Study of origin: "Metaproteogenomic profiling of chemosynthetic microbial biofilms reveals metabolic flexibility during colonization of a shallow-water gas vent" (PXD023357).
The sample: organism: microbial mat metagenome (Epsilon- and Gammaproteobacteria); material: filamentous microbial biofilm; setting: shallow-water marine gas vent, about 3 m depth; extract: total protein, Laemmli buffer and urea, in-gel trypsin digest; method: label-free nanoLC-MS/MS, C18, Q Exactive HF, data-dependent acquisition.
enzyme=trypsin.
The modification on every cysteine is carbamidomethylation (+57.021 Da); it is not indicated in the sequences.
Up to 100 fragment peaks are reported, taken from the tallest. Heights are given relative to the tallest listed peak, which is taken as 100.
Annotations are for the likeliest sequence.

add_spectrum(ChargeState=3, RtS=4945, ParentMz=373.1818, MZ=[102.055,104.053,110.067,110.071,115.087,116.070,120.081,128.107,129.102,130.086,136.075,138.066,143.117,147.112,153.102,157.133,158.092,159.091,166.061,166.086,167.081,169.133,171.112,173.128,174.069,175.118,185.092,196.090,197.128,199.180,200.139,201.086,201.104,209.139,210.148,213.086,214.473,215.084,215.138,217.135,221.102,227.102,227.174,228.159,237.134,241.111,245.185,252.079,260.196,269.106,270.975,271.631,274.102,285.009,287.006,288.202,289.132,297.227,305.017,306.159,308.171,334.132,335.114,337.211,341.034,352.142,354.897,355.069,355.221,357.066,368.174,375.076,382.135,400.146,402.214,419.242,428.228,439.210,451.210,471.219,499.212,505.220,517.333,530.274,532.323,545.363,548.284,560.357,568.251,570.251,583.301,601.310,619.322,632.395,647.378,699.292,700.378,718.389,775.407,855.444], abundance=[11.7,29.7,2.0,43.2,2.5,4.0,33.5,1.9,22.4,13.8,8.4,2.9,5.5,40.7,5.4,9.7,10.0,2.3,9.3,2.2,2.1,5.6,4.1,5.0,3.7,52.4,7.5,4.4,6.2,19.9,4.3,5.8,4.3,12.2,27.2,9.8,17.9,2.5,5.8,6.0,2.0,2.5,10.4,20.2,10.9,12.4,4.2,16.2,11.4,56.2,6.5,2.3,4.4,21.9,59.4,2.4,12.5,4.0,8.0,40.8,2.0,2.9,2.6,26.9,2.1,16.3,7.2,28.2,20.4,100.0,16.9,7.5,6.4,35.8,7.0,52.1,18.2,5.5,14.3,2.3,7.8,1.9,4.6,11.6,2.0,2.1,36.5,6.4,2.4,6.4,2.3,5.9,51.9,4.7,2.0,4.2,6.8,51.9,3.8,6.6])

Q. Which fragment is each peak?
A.
175.118: y(1) +R
306.159: y(2) +M
419.242: y(3) +L
548.284: y(4) +E
619.322: y(5) +A
718.389: y(6) +V
855.444: y(7) +H
428.228: y(7)(2+)
400.146: b(3) +MMH
499.212: b(4) +V
570.251: b(5) +A
699.292: b(6) +E
158.092: y(1)-17
289.132: y(2)-17
402.214: y(3)-17
530.274: y(4)-18
601.310: y(5)-18
700.378: y(6)-18
382.135: b(3)-18
471.219: a(4)
308.171: internal-HVA
368.174: internal-MHV
439.210: internal-MHVA
102.055: Imm-E
104.053: Imm-M
110.071: Imm-H

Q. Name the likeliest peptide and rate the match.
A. MMHVAELMR
Assignment confidence: 0.99
Other possibilities: none close

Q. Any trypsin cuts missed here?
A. No, none.

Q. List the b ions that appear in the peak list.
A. b3, b4, b5 and b6.

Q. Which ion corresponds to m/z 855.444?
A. The peak at m/z 855.444 is y(7): the last 7 residues (HVAELMR), charge 1+.